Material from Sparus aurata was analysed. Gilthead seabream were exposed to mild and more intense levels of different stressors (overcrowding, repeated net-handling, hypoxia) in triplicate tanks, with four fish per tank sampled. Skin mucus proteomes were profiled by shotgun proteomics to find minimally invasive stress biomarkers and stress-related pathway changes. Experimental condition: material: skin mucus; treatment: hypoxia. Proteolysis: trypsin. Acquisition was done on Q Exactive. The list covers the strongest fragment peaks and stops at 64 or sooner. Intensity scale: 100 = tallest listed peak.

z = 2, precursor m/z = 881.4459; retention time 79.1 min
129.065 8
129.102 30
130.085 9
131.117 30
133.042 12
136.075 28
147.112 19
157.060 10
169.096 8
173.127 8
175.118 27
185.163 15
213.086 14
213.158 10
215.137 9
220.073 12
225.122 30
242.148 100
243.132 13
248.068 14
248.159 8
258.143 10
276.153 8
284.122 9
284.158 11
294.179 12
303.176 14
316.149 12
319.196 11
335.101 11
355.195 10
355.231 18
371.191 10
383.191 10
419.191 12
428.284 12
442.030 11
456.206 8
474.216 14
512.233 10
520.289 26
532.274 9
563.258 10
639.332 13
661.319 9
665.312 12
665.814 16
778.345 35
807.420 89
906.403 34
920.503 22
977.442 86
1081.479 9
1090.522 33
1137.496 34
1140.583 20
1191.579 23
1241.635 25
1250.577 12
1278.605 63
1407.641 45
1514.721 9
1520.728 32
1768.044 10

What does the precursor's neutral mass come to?
That works out to 1760.877 Da: (m/z − 1.00728) × 2.

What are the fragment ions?
y1 175.118, y2 303.176, y4 563.258, y6 778.345, y7 906.403, y8 977.442, y9 1090.522, y10 1191.579, y11 1278.605, y12 1407.641, y13 1520.728, b2 242.148, b3 355.231, b2-NH3 225.122, int. TL 215.137, int. LE 243.132, int. QLE 371.191

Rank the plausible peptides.
* LQLESTLAQSQMEQR 0.99

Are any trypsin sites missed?
It has none.

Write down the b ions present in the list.
b2 and b3.

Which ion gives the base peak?
m/z 242.148, ion b2, the first 2 residues (LQ), charge 1+.

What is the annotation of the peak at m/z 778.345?
m/z 778.345: y6, the last 6 residues (SQMEQR), charge 1+.